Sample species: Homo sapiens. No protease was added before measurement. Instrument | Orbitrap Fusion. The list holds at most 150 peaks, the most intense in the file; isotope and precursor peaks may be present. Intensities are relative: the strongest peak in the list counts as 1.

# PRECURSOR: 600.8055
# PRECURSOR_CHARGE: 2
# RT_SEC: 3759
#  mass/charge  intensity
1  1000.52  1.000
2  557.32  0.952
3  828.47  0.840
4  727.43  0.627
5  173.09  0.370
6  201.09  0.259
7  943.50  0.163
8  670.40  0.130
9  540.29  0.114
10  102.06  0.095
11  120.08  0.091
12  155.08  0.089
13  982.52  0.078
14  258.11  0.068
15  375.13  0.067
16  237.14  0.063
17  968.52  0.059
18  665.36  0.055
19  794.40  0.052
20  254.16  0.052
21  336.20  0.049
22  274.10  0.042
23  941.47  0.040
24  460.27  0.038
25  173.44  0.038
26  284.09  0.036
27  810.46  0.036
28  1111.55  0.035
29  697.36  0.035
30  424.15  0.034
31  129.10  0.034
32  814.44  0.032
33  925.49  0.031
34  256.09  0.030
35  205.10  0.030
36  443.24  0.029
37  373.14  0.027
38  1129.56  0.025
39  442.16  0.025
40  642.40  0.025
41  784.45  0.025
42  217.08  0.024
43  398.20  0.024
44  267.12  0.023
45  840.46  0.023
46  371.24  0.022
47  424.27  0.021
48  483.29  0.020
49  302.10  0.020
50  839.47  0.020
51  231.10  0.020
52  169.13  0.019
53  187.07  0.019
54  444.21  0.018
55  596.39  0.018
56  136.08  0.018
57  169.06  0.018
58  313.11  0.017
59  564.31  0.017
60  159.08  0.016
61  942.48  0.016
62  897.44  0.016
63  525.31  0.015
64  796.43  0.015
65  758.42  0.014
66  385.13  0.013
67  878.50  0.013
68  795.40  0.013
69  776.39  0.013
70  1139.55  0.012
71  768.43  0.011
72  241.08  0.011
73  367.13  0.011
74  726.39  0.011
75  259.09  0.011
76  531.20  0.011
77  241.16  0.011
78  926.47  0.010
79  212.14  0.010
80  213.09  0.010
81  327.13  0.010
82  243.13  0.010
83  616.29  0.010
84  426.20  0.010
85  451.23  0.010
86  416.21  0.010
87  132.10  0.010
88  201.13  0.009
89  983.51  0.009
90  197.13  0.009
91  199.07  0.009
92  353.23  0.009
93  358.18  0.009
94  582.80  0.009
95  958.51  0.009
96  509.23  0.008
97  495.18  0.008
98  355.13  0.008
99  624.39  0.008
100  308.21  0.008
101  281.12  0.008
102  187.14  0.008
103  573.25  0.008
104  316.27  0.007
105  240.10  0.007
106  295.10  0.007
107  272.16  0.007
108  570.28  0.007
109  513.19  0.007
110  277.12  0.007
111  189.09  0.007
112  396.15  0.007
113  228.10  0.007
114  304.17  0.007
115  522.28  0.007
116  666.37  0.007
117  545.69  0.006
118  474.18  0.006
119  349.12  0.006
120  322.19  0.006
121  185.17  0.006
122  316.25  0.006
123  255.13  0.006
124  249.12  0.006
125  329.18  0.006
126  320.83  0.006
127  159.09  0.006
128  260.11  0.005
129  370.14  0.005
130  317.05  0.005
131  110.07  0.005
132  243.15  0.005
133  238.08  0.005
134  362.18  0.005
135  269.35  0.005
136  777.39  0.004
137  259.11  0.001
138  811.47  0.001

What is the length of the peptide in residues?
11 residues.

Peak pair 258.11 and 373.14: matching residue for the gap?
The two peaks differ by 115.03; this matches aspartate (D), residue mass 115.03.

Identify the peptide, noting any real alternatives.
{"AEGDTGLPRVW": "99%"}

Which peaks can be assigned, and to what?
- 1000.52: y9
- 557.32: y4
- 828.47: y7
- 727.43: y6
- 173.09: a2
- 201.09: b2
- 943.50: y8
- 670.40: y5
- 540.29: y4-NH3
- 102.06: immonium E
- 982.52: y9-H2O
- 258.11: b3
- 254.16: internal-PR
- 274.10: internal-GDT
- 460.27: y3
- 284.09: internal-EGD-H2O
- 810.46: y7-H2O
- 1111.55: y10-H2O
- 925.49: y8-H2O
- 256.09: internal-GDT-H2O
- 205.10: y1
- 443.24: y3-NH3
- 373.14: b4
- 1129.56: y10
- 217.08: internal-DT
- 424.27: internal-GLPR
- 302.10: internal-EGD
- 187.07: internal-EG
- 169.06: internal-EG-H2O
- 159.08: internal-TG
- 897.44: b9
- 531.20: b6
- 926.47: y8-NH3
- 199.07: internal-DT-H2O
- 353.23: internal-PRV
- 355.13: b4-H2O
- 240.10: b3-H2O
- 272.16: internal-TGL
- 513.19: b6-H2O
- 189.09: internal-DT-CO
- 304.17: y2
- 474.18: b5
- 159.09: immonium W
- 259.11: b3 M+1
- 811.47: y7-H2O M+1

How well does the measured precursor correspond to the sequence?
Error +2.5 ppm vs. calculated m/z 600.8040.

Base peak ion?
The m/z 1000.52 peak is y9, meaning the last 9 residues (GDTGLPRVW), charge 1+.

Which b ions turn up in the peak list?
b2, b3, b4, b5, b6 and b9.

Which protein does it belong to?
Ubiquitin carboxyl-terminal hydrolase 19 (USP19, O94966), residues 920 to 930.